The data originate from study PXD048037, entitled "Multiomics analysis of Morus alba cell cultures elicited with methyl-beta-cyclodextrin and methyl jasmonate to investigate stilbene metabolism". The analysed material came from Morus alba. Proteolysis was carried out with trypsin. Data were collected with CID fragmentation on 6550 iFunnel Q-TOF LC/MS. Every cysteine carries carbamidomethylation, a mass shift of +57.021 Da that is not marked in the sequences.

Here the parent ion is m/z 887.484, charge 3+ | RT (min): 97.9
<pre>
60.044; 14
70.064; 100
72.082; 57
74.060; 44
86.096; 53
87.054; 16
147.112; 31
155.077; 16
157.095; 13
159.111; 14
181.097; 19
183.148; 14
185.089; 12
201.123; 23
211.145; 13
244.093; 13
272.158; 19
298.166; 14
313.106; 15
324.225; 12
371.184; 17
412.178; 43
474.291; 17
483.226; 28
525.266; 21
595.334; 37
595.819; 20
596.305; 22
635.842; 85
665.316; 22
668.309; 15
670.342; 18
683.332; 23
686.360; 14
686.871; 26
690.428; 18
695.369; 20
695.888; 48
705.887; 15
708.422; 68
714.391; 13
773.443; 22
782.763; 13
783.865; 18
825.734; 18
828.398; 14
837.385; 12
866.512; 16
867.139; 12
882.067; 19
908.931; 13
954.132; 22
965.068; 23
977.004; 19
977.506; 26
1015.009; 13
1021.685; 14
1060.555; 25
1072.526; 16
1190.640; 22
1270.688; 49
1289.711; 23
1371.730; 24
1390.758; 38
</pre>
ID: SPSPLLLPAQDAVTPLSEADAIDLVK
Confidence in the match: 0.90
Lower-ranked matches: none in contention
Mods: none
Elemental formula: C119H198N28O40
Calculated monoisotopic mass: 2659.4320 Da
Bond coverage: 10 of 25
Source protein: Proteasome subunit beta (L484_022430, W9QSD8)
Location: 161-186
Labelled peaks:
<pre>
60.044; 14 [a1]
70.064; 100 [P immonium]
72.082; 57 [V immonium]
74.060; 44 [y1++]
86.096; 53 [L/I immonium]
87.054; 16 [?]
147.112; 31 [y1]
155.077; 16 [?]
157.095; 13 [a2]
159.111; 14 [?]
181.097; 19 [?]
183.148; 14 [int. PL-CO]
185.089; 12 [b2]
201.123; 23 [int. VT]
211.145; 13 [int. PL]
244.093; 13 [int. QD]
272.158; 19 [int. AVT]
298.166; 14 [?]
313.106; 15 [?]
324.225; 12 [int. PLL]
371.184; 17 [?]
412.178; 43 [int. PAQD]
474.291; 17 [y4]
483.226; 28 [?]
525.266; 21 [?]
595.334; 37 [b6]
595.819; 20 [?]
596.305; 22 [?]
635.842; 85 [y12++]
665.316; 22 [?]
668.309; 15 [?]
670.342; 18 [?]
683.332; 23 [?]
686.360; 14 [y13++]
686.871; 26 [?]
690.428; 18 [b7-H2O]
695.369; 20 [?]
695.888; 48 [?]
705.887; 15 [?]
708.422; 68 [b7]
714.391; 13 [?]
773.443; 22 [y7]
782.763; 13 [?]
783.865; 18 [?]
825.734; 18 [?]
828.398; 14 [?]
837.385; 12 [?]
866.512; 16 [?]
867.139; 12 [?]
882.067; 19 [?]
908.931; 13 [?]
954.132; 22 [?]
965.068; 23 [?]
977.004; 19 [y19++]
977.506; 26 [y19++ isotope]
1015.009; 13 [?]
1021.685; 14 [?]
1060.555; 25 [y10]
1072.526; 16 [?]
1190.640; 22 [b12]
1270.688; 49 [y12]
1289.711; 23 [b13]
1371.730; 24 [y13]
1390.758; 38 [b14]
</pre>